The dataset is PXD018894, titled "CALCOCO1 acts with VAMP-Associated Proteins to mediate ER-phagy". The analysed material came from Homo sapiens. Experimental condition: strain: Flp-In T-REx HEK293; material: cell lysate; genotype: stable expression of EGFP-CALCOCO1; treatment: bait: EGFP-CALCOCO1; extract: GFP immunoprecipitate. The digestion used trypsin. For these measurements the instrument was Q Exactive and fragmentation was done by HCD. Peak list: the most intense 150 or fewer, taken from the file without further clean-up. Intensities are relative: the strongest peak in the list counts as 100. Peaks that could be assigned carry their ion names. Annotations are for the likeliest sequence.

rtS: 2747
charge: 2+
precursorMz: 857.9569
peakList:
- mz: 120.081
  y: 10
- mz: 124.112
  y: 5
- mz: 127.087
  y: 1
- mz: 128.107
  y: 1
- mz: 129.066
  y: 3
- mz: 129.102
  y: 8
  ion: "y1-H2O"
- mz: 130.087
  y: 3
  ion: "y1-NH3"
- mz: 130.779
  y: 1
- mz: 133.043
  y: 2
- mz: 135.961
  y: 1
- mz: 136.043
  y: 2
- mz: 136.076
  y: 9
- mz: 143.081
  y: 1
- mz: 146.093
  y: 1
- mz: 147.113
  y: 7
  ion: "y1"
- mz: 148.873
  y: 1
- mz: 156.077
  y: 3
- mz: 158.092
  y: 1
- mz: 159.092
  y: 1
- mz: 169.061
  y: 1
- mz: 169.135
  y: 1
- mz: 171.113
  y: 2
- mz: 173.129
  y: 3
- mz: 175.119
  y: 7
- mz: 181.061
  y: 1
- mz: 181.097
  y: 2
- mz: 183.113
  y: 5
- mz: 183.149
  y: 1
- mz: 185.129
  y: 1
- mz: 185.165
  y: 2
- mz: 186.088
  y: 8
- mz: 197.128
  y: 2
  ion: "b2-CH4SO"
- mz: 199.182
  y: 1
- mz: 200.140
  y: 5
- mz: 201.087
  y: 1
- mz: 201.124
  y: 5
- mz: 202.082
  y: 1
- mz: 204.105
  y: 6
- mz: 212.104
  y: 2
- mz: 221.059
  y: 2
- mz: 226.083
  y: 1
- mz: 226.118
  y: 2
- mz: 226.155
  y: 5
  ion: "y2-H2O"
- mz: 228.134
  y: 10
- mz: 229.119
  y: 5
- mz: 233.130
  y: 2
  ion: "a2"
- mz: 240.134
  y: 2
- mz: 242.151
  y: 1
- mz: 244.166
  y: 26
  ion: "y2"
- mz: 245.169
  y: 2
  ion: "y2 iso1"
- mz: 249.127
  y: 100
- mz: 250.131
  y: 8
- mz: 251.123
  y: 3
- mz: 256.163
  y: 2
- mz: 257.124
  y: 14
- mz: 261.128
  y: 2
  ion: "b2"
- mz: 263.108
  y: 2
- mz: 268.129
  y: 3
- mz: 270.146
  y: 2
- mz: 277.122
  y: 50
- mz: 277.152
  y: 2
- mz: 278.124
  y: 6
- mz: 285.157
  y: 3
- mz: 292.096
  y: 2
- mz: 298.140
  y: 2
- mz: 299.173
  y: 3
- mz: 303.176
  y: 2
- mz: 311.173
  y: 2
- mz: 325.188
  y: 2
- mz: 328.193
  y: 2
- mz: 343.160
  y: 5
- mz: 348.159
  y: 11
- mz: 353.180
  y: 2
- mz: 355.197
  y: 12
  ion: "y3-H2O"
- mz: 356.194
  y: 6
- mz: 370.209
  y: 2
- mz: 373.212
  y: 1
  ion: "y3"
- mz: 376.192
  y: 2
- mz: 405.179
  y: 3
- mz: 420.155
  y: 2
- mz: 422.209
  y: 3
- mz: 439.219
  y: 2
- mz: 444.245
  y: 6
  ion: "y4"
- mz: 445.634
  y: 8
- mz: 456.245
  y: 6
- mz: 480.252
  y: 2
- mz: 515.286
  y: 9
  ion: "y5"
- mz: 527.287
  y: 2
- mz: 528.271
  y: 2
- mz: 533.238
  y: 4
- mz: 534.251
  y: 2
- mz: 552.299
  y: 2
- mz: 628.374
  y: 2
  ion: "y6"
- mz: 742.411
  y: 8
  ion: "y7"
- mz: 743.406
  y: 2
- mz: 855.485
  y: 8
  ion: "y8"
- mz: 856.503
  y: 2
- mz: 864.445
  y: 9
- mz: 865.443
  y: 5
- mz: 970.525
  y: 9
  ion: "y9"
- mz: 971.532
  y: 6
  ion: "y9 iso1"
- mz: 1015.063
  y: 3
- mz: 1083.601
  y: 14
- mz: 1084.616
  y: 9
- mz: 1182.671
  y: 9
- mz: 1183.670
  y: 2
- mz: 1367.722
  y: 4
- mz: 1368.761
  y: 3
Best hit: M(+15.99)IASQVVDINLAAEPK - 99%
Modifications: oxidation on M1; Calculated mass: 1713.8971 Da; Precursor error: +1.2 ppm; Intensity explained: 20%; Precursor neutral mass: 1713.899 Da; Residues whose order the peaks leave open: M1-I2, A3-V7